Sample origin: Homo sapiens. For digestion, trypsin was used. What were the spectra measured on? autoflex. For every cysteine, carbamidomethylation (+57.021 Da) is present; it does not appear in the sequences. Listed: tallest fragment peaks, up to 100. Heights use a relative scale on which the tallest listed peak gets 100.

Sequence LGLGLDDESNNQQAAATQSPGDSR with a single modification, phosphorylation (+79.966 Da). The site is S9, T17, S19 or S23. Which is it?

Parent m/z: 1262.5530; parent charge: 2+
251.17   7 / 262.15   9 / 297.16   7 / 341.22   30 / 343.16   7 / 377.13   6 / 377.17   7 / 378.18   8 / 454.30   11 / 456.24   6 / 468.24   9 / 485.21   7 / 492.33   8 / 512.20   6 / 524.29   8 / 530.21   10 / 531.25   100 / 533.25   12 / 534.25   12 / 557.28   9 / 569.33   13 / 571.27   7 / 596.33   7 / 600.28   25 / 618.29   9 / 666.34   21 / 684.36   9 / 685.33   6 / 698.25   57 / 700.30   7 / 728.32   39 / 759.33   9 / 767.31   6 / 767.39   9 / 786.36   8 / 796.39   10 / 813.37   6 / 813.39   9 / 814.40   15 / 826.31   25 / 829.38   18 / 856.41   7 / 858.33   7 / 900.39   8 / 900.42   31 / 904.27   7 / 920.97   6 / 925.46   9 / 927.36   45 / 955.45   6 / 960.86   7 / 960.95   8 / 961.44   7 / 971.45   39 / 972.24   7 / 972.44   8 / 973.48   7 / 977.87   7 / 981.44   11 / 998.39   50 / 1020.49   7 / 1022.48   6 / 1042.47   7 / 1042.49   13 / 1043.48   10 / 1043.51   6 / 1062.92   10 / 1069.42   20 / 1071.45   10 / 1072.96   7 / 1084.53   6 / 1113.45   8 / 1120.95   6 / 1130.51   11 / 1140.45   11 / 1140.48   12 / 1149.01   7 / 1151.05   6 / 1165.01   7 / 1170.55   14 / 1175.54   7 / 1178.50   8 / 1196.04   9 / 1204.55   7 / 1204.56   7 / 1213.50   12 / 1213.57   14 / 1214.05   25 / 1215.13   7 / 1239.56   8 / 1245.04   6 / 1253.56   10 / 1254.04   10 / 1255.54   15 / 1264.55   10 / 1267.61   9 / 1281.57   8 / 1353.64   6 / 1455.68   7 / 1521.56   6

The position is S19, as in LGLGLDDESNNQQAAATQS[Phospho]PGDSR. S19 accounts for y6 at 698.25 and y7 at 826.31, which T17 cannot do. Take y2 at 262.15, y3 at 377.17 and y5 at 531.25: this evidence fits S19 and not S23. Modification at S19 explains y6 at 698.25, y8 at 927.36 and y9 at 998.39; modification at S9 does not.

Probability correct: 99%
Fragment ions: 262.15 -> y2; 377.17 -> y3; 531.25 -> y5; 698.25 -> y6; 826.31 -> y7; 927.36 -> y8; 998.39 -> y9; 1069.42 -> y10; 1140.48 -> y11; 1120.95 -> y21++; 341.22 -> b4; 454.30 -> b5; 569.33 -> b6; 684.36 -> b7; 813.39 -> b8; 900.42 -> b9; 1455.68 -> b14; 600.28 -> y6-H3PO4; 728.32 -> y7-H3PO4; 829.38 -> y8-H3PO4; 971.45 -> y10-H3PO4; 1042.49 -> y11-H3PO4; 1170.55 -> y12-H3PO4; 666.34 -> b7-H2O; 1239.56 -> b12-NH3; 1213.57 -> precursor-H3PO4++; 1253.56 -> precursor-H2O++; 1254.04 -> precursor-NH3++; 485.21 -> int(NNQQ)